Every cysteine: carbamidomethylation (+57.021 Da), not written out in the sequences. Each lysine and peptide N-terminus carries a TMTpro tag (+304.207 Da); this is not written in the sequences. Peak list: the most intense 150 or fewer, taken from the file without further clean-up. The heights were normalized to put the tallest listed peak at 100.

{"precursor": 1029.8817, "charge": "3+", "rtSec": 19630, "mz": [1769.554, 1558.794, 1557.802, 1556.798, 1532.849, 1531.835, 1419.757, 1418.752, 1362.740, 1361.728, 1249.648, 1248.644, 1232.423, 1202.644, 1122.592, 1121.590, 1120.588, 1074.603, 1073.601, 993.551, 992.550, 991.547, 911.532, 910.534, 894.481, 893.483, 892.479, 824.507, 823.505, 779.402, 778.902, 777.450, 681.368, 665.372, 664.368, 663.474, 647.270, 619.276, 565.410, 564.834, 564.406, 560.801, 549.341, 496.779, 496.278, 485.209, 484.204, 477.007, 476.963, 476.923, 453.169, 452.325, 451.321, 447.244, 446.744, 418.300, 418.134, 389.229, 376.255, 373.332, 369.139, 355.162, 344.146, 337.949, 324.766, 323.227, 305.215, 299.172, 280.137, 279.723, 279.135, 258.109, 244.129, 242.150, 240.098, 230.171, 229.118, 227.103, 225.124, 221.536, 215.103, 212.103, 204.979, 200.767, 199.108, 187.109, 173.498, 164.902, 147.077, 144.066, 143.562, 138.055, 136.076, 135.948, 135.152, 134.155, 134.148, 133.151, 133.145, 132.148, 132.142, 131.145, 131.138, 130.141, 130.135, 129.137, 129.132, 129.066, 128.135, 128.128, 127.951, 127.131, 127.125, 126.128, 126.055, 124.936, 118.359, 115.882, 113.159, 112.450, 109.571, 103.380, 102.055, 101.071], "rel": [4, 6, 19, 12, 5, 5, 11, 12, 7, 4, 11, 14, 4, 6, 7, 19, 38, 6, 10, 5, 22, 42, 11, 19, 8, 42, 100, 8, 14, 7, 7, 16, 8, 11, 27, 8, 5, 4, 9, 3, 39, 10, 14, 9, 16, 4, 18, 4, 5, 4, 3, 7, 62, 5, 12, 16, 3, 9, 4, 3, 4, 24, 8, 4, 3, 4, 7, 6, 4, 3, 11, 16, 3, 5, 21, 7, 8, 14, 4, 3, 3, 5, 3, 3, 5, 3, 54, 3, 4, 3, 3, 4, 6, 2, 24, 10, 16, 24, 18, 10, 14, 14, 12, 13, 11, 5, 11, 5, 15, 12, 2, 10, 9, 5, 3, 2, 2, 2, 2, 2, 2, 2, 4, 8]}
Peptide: LMDLDVEQLGIPEQEYSCVIK
Conf.: near certain
Other candidates: -
PTMs: only the fixed ones; Molecular formula: C124[13C]14H225N27[15N]4O43S2; Calculated mass: 3086.6165 Da; Matched intensity: 80%
Peak assignments: 101.071: immonium Q, 102.055: immonium E, 126.128: reporter ion, 127.125: reporter ion, 127.131: reporter ion, 128.128: reporter ion, 128.135: reporter ion, 129.132: reporter ion, 129.137: reporter ion, 130.135: reporter ion, 130.141: reporter ion, 131.138: reporter ion, 131.145: reporter ion, 132.142: reporter ion, 132.148: reporter ion, 133.145: reporter ion, 133.151: reporter ion, 134.148: reporter ion, 134.155: reporter ion, 135.152: reporter ion, 136.076: immonium Y, 187.109: internal DV-28, 199.108: internal PE-28, 215.103: internal DV, 227.103: internal PE, 229.118: internal DL, 240.098: internal EQ-18, 242.150: internal QL, 258.109: internal EQ, 299.172: internal QLG, 305.215: tag ion, 344.146: internal DLD, 355.162: internal PEQ, 418.300: b1, 451.321: y1, 452.325: y1+i, 484.204: internal PEQE, 485.209: internal PEQE+i, 549.341: b2, 564.406: y2, 565.410: y2+i, 647.270: internal PEQEY, 663.474: y3, 664.368: b3, 665.372: b3+i, 777.450: b4, 778.902: y10(2+), 779.402: y10(2+)+i, 823.505: y4, 824.507: y4+i, 892.479: b5, 893.483: b5+i, 894.481: b5+2i, 910.534: y5, 911.532: y5+i, 991.547: b6, 992.550: b6+i, 993.551: b6+2i, 1073.601: y6, 1074.603: y6+i, 1120.588: b7, 1121.590: b7+i, 1122.592: b7+2i, 1202.644: y7, 1248.644: b8, 1249.648: b8+i, 1361.728: b9, 1418.752: b10, 1419.757: b10+i, 1531.835: b11, 1532.849: b11+i, 1556.798: y10, 1557.802: y10+i, 1558.794: y10+2i

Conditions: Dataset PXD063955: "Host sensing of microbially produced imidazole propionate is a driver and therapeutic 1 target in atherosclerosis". The sample originates from Mus musculus. The digest was prepared with trypsin. Note that the data were acquired on Orbitrap Fusion with HCD fragmentation.